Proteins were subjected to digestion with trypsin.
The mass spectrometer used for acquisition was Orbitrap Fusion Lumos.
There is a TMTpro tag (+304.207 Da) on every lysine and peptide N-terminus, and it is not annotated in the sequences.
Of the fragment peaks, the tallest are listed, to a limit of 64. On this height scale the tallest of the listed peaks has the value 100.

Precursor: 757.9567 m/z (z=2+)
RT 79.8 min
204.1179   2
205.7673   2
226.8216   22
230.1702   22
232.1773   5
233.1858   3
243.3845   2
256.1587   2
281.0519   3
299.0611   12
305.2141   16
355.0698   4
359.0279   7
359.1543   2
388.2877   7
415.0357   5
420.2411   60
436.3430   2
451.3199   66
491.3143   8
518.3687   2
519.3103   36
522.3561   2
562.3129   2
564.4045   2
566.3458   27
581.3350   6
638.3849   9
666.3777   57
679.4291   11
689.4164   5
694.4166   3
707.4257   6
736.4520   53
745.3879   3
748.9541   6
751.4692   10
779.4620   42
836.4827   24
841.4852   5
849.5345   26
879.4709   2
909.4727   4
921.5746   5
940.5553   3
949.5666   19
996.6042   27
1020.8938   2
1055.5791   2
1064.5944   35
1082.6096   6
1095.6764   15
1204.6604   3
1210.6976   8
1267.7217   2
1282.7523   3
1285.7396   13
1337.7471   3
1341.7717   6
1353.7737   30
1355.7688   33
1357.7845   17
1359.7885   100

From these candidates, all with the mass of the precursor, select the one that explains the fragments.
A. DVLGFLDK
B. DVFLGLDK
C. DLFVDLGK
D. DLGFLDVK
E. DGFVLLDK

Answer: B
Looking at matched b and y ions, we get 11 for A, 14 for B, 6 for C, 4 for D and 8 for E.

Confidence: confident, 99%
Annotation: 451.32 [y(1)], 420.24 [b(1)], 666.38 [b(3)], 736.45 [y(4)], 779.46 [b(4)], 519.31 [b(2)], 1064.59 [b(7)], 566.35 [y(2)], 996.60 [y(6)], 849.53 [y(5)], 836.48 [b(5)], 949.57 [b(6)], 305.21 [cleaved tag], 1095.68 [y(7)], 679.43 [y(3)], 751.47 [a(4)], 638.38 [a(3)], 491.31 [a(2)], 748.95 [precursor-H2O 2+], 921.57 [a(6)]